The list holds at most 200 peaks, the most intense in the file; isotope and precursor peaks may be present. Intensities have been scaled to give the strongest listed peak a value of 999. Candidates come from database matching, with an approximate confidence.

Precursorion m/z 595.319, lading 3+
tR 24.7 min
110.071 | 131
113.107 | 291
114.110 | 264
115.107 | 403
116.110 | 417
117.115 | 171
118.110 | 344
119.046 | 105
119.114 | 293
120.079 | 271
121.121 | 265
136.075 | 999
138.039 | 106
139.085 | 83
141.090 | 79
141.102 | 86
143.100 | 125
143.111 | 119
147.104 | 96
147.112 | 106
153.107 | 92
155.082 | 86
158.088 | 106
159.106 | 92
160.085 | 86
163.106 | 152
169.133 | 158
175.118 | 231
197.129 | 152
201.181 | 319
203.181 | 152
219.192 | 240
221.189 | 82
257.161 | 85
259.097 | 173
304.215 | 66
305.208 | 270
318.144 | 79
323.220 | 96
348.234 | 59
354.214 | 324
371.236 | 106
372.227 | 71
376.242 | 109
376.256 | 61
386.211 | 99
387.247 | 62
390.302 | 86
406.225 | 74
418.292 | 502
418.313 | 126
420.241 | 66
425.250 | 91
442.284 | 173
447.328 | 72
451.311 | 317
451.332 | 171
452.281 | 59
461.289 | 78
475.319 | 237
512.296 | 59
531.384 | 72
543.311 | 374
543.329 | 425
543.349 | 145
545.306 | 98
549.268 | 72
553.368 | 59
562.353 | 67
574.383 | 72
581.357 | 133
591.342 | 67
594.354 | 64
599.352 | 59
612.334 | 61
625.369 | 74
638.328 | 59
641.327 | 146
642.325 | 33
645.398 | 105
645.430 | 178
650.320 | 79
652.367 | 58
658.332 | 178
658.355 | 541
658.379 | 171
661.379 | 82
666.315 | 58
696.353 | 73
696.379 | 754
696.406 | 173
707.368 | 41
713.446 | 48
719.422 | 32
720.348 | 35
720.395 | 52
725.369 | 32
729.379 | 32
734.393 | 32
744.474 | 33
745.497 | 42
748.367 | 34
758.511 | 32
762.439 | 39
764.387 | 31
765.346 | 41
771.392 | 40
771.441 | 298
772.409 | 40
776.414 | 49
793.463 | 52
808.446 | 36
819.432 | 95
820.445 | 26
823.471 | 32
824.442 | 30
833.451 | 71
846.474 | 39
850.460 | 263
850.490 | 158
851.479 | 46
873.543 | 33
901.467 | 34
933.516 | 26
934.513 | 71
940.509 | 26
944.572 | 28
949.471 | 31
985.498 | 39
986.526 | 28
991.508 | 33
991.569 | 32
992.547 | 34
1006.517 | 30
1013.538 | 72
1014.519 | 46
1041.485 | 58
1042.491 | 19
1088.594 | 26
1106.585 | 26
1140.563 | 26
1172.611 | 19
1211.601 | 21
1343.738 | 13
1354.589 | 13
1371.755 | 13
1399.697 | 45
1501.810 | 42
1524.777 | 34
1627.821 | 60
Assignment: [iTRAQ8plex]-LYDPGYLN[Deamidated]TAPVR
Conf.: near certain
Alternative assignments: none close
Elemental formula: C75[13C]7H126N19[15N]O24 | Theoretical neutral mass: 1782.9459 Da | Bonds covered: 11 of 12 | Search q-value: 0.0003 | Measured neutral mass: 1782.935 Da
Peak identities: 113.107 is reporter ion; 114.110 is reporter ion; 115.107 is reporter ion; 116.110 is reporter ion; 117.115 is reporter ion; 118.110 is reporter ion; 119.114 is reporter ion; 121.121 is reporter ion; 136.075 is imm Y; 175.118 is y1; 257.161 is y2-NH3; 318.144 is internal PGY; 354.214 is y3-NH3; 371.236 is y3; 390.302 is a1; 418.292 is b1; 425.250 is y4-NH3; 442.284 is y4; 543.329 is y5; 553.368 is a2; 581.357 is b2; 641.327 is y6-NH3; 642.325 is y6-NH3 isotope; 658.355 is y6; 696.379 is b3; 771.441 is y7; 850.460 is b5; 934.513 is y8; 991.508 is y9; 1013.538 is b6; 1088.594 is y10

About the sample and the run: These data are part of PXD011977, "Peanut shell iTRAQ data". The sample material stems from Arachis hypogaea. Proteolysis: trypsin. Measurements were performed with TripleTOF 5600 as the instrument.